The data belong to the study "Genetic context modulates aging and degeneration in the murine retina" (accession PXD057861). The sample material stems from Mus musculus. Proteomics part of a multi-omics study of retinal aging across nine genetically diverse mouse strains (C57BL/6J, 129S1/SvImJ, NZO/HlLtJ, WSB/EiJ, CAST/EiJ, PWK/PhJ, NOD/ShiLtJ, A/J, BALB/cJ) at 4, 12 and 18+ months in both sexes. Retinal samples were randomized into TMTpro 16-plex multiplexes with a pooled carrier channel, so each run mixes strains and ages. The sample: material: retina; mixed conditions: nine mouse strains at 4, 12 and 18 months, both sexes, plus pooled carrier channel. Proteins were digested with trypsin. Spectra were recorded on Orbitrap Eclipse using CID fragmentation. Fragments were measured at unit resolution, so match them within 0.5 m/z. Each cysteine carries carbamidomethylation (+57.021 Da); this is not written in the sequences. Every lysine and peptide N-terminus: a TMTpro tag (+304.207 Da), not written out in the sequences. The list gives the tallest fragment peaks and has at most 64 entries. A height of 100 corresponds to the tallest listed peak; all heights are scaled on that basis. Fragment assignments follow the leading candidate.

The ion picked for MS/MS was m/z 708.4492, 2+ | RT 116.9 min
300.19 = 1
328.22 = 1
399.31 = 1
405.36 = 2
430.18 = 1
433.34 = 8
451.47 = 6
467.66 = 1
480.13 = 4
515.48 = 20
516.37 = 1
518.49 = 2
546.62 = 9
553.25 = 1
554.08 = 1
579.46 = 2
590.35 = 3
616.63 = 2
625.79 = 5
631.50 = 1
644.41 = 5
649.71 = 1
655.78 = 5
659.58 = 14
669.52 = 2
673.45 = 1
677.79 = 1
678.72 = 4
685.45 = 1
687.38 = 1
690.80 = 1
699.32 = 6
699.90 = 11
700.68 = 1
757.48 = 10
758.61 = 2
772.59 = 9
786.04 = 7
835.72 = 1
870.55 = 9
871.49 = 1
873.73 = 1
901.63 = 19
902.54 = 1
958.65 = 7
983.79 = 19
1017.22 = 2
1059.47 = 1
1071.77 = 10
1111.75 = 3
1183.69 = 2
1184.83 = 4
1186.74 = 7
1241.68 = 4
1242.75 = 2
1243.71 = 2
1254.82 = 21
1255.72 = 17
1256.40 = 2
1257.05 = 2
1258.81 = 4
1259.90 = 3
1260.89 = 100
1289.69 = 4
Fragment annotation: 515.48 y5, 644.41 y6, 757.48 y7, 870.55 y8, 983.79 y9, 433.34 b1, 659.58 b3, 772.59 b4, 901.63 b5, 958.65 b6, 1071.77 b7, 1184.83 b8, 405.36 a1, 516.37 y5 13C, 758.61 y7 13C, 871.49 y8 13C, 902.54 b5 13C
Assignment: QLILEGLLGR (confidence 99%)
Modified residues: only the fixed ones
Formula: C58[13C]7H115N15[15N]2O17
Theoretical neutral mass: 1414.8832 Da
Precursor error: +0.4 ppm
Explained intensity: 35%
Cleavages seen: 8 of 9
Protein: Protein deacetylase HDAC6 (Hdac6, Q9Z2V5)
Position in protein: 117-126
Species: Mus musculus
Peptide ends: one end was not made by the enzyme